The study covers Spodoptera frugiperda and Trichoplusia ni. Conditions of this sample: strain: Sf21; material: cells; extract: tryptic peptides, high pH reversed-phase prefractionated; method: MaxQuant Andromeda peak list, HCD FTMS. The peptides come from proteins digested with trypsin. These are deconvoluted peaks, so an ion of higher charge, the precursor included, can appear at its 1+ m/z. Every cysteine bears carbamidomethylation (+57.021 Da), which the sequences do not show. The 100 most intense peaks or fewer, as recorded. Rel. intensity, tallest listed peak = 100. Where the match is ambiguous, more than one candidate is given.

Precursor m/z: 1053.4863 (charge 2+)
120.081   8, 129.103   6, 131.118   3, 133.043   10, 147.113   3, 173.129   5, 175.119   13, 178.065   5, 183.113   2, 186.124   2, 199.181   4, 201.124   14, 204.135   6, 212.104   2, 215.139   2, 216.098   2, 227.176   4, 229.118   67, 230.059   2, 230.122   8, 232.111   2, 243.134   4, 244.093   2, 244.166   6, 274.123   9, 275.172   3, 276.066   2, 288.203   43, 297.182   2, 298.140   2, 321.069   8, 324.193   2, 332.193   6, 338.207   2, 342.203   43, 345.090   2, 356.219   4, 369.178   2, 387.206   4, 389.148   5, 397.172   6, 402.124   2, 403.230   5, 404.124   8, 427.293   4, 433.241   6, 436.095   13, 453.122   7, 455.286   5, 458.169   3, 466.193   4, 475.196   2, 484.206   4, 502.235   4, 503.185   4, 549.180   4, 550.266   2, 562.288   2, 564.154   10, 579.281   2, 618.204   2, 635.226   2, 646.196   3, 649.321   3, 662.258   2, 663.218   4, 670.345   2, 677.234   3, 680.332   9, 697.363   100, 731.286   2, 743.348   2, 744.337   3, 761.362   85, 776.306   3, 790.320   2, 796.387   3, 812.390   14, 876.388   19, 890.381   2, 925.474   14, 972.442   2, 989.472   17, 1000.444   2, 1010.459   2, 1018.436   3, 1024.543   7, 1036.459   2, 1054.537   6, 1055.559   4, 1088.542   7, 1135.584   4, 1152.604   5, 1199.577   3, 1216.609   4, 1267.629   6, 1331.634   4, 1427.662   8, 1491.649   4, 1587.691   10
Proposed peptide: VELLCCDQVLDPNM[Oxidation]DLR
Posterior probability: 99%
Error: -0.5 ppm; Share of listed intensity explained: 78%; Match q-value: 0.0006; Neutral mass: 2104.958 Da; Order not shown by the fragments: V1-E2, P12-N13
Marked peaks:
697.36  y6-CH4SO
761.36  y6
229.12  b2
288.20  y2
342.20  b3
876.39  y7
989.47  y8
925.47  y8-CH4SO
201.12  a2
812.39  y7-CH4SO
436.10  internal-CCD
175.12  y1
564.15  internal-CCDQ
133.04  imm C(cam)
1587.69  y13-CH4SO
274.12  internal-LC
1427.66  y12-CH4SO
321.07  internal-CC
404.12  internal-CDQ
230.12  b2 isotope
1088.54  y9
1024.54  y9-CH4SO
1267.63  y11-CH4SO
1152.60  y10-CH4SO
455.29  b4
403.23  y3
549.18  internal-LCCD
503.19  internal-CDQV
243.13  internal-EL
387.21  internal-LLC
1331.63  y11
1491.65  y12
199.18  internal-LL-CO
427.29  a4
227.18  internal-LL
1216.61  y10
356.22  internal-ELL
744.34  y6-NH3
1199.58  y10-NH3
1018.44  b8
216.10  internal-DQ-CO
244.09  internal-DQ
743.35  y6-H2O
215.14  internal-EL-CO
890.38  b7
550.27  y4
276.07  internal-CD
212.10  internal-PN
972.44  y8-NH3
324.19  b3-H2O
338.21  internal-ELL-H2O